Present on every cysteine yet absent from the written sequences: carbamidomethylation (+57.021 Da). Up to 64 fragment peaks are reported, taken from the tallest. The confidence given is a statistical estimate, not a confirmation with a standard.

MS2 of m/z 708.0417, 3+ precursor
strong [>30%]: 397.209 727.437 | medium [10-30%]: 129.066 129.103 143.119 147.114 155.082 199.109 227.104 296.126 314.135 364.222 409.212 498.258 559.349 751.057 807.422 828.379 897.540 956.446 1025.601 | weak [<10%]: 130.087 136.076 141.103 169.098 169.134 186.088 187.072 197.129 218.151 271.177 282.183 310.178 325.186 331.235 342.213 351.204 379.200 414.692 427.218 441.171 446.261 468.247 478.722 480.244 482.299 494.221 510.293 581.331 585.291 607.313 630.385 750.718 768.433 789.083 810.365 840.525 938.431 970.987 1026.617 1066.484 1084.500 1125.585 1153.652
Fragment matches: 147.114 [y(1)] | 218.151 [y(2)] | 331.235 [y(3)] | 446.261 [y(4)] | 559.349 [y(5)] | 630.385 [y(6)] | 727.437 [y(7)] | 364.222 [y(7)(2+)] | 840.525 [y(8)] | 897.540 [y(9)] | 1025.601 [y(11)] | 1153.652 [y(13)] | 199.109 [b(2)] | 129.103 [y(1)-H2O] | 130.087 [y(1)-NH3] | 494.221 [b(5)-H2O] | 607.313 [b(6)-H2O] | 186.088 [internal GAG] | 282.183 [internal LPA] | 296.126 [internal PES-H2O] | 314.135 [internal PES] | 397.209 [internal PALD] | 427.218 [internal PESL] | 498.258 [internal PESLA] | 510.293 [internal PALDL] | 581.331 [internal PALDLA] | 585.291 [internal PESLAS]
Putative peptide: [Acetyl]-GVPESLASGEGAGAGLPALDLAK, confident
Organism: Homo sapiens
Order not fixed by the main ion series: G1-V2, P3-E10, G11-A12, G13-A14

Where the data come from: This one is from Homo sapiens. Enzyme: trypsin. Fragmentation method: HCD.